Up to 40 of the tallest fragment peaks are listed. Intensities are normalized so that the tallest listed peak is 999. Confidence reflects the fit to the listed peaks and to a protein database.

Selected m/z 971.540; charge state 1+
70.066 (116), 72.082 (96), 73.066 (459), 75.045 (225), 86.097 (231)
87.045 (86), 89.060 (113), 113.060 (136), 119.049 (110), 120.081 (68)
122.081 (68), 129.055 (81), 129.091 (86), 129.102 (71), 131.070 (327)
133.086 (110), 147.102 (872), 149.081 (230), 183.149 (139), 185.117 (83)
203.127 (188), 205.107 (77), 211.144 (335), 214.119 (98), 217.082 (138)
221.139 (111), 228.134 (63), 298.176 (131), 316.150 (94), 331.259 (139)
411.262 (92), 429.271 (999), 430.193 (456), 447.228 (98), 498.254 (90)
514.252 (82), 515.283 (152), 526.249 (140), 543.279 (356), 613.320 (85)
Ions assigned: y4 at 429.27, b4 at 430.19, b5 at 543.28, imm L/I at 86.10, a5 at 515.28, b5-NH3 at 526.25, b2 at 217.08, PLS internal at 298.18, imm P at 70.07, imm V at 72.08, b3 at 316.15, y4-H2O at 411.26
Proposed peptides:
1. SEVNIPLSL (0.99)
PTMs: none
Formula: C43H74N10O15
Calculated monoisotopic mass: 970.5335 Da
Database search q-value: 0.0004
Order not shown by the fragments: S1-E2, P6-L9

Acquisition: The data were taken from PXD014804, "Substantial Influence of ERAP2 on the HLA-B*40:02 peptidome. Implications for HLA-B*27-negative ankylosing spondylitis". The sample derives from Homo sapiens. Sample details: strain: HMy2.C1R transfected with HLA-B*40:02; material: B lymphoblastoid cells; extract: HLA class I-bound peptides (W6/32 immunoaffinity, acid elution). Protease: none. The measurements used Q Exactive as the mass spectrometer and HCD for fragmentation.